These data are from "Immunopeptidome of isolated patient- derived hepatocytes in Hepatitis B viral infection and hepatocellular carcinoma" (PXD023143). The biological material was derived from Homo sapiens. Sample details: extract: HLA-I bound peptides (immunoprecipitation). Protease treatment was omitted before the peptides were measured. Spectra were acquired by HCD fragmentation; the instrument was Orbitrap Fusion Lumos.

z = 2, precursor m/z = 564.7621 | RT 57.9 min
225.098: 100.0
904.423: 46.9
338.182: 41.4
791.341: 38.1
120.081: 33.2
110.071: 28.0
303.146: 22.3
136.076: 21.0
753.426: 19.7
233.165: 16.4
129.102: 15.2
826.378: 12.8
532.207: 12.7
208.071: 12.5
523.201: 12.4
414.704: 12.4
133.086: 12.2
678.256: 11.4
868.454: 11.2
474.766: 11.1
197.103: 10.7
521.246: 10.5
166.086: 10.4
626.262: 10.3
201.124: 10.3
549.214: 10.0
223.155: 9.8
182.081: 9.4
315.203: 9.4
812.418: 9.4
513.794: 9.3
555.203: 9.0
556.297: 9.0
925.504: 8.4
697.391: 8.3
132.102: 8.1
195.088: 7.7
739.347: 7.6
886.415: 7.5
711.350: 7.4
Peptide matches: {"SHILEMDHF": "99%"}
Modifications: none | Share of listed intensity explained: 58% | Bonds covered: 8 of 8 | Taxon: Homo sapiens | Measured neutral mass: 1127.510 Da
Peaks accounted for:
225.098: 100.0 b2
904.423: 46.9 y7
338.182: 41.4 b3
791.341: 38.1 y6
120.081: 33.2 Imm-F
110.071: 28.0 Imm-H
303.146: 22.3 y2
136.076: 21.0 ?
753.426: 19.7 ?
233.165: 16.4 ?
129.102: 15.2 ?
826.378: 12.8 b7
532.207: 12.7 ?
208.071: 12.5 ?
523.201: 12.4 ?
414.704: 12.4 ?
133.086: 12.2 ?
678.256: 11.4 y5
868.454: 11.2 ?
474.766: 11.1 ?
197.103: 10.7 a2
521.246: 10.5 y8²⁺
166.086: 10.4 y1
626.262: 10.3 ?
201.124: 10.3 ?
549.214: 10.0 y4
223.155: 9.8 ?
182.081: 9.4 ?
315.203: 9.4 ?
812.418: 9.4 ?
513.794: 9.3 ?
555.203: 9.0 ?
556.297: 9.0 ?
925.504: 8.4 ?
697.391: 8.3 ?
132.102: 8.1 ?
195.088: 7.7 ?
739.347: 7.6 ?
886.415: 7.5 y7-H2O
711.350: 7.4 b6